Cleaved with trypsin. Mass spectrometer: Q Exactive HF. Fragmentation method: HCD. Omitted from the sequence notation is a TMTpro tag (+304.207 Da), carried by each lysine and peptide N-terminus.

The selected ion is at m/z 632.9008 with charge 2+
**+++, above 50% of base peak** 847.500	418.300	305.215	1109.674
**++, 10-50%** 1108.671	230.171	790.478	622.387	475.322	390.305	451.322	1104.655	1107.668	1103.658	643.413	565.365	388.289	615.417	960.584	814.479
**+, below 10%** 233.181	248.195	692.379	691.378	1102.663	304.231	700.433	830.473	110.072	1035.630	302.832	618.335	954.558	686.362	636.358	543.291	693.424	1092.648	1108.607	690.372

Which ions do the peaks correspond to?
y1 451.322; y2 565.365; y3 622.387; y4 693.424; y5 790.478; y6 847.500; b1 418.300; b2 475.322; b4 643.413; b5 700.433; b6 814.479; y6-NH3 830.473; a1 390.305; a4 615.417; intact tag 305.215

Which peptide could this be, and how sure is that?
LGPAGNK - 0.99

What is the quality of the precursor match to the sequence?
The calculated m/z comes out at 632.8971, for an error of +5.9 ppm.